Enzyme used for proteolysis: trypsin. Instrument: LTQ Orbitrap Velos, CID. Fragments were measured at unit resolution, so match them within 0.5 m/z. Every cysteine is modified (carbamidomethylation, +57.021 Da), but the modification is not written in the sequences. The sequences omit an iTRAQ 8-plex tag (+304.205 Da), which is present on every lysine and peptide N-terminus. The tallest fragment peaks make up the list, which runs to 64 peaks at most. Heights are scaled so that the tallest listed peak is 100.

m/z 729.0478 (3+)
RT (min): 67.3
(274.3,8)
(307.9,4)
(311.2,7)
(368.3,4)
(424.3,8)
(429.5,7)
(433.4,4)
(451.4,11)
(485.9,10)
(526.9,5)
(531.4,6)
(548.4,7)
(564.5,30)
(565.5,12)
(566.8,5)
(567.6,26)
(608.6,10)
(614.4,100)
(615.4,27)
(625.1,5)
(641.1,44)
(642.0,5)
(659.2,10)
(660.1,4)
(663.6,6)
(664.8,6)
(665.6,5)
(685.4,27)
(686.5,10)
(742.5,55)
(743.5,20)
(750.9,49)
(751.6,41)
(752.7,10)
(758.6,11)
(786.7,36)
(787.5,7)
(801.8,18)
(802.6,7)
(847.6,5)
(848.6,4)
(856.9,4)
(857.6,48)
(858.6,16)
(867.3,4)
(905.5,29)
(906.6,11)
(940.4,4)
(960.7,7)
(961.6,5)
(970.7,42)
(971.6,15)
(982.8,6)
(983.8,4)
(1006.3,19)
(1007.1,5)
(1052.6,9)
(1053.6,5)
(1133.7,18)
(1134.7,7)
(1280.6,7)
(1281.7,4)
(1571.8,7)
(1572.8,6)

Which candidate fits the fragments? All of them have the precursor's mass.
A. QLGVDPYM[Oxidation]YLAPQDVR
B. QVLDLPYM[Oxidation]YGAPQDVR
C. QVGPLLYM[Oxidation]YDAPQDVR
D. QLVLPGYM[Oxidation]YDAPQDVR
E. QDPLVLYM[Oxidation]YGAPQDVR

It's E: QDPLVLYM[Oxidation]YGAPQDVR. The counts of b and y ions that match are 8 for A, 14 for B, 7 for C, 8 for D and 18 for E.

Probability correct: 0.99
What each peak is:
- 614.4: y5
- 742.5: y7
- 750.9: b10(2+)
- 857.6: b5
- 641.1: b8(2+)
- 970.7: b6
- 786.7: b11(2+)
- 905.5: y8
- 615.4: y5 iso1
- 685.4: y6
- 567.6: b7(2+)
- 743.5: y7 iso1
- 1006.3: b15(2+)
- 1133.7: b7
- 858.6: b5 iso1
- 971.6: b6 iso1
- 906.6: y8 iso1
- 758.6: b4
- 608.6: y10(2+)
- 485.9: b6(2+)
- 686.5: y6 iso1
- 1052.6: y9
- 274.3: y2
- 1571.8: b11
- 1134.7: b7 iso1
- 548.4: b2
- 664.8: y11(2+)
- 1572.8: b11 iso1
- 531.4: b2-NH3
- 526.9: y9(2+)
- 1053.6: y9 iso1
- 433.4: b1
- 307.9: y5(2+)